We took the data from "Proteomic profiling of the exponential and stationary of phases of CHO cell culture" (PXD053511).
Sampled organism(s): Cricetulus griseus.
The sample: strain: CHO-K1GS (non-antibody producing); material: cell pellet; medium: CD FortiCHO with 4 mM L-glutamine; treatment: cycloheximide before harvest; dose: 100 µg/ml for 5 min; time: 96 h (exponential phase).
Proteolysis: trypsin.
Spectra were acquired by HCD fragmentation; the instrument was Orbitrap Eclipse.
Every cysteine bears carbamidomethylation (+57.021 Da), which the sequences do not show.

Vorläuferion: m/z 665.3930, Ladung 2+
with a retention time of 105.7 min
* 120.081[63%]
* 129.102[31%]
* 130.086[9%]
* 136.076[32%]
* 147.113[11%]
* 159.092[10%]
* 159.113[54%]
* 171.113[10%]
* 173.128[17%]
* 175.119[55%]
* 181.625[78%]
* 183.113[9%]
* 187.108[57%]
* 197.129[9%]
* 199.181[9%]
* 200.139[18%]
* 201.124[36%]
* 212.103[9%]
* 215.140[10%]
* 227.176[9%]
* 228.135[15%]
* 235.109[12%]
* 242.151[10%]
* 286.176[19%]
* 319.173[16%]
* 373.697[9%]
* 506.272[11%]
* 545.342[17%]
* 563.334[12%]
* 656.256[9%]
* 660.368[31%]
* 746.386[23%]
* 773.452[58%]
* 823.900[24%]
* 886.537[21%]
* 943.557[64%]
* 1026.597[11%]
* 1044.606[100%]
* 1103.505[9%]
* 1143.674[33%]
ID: SVVTGLIDLLGSR
Probability correct: 0.99
Modifications: none
Formula: C58H104N16O19
Precursor mass error: +3.8 ppm
Explained intensity: 61%
Bonds covered: 9 of 12
Protein match: FAST kinase domain-containing protein 3, mitochondrial isoform X1 (Fastkd3, A0A9J7FDK9)
Location: 539-551
Taxon: Cricetulus griseus
Neutral mass: 1328.771 Da
Stretches of unproven order: S1-V2, G11-S12
Fragment matches:
159.113 a2
171.113 internal GL
173.128 internal VT-CO
175.119 y1
183.113 internal VT-H2O
187.108 b2
199.181 internal LI-CO
201.124 internal VT
227.176 internal LI
286.176 b3
319.173 y3
545.342 y5
563.334 y11-H2O²⁺
660.368 y6
773.452 y7
886.537 y8
943.557 y9
1026.597 y10-H2O
1044.606 y10
1143.674 y11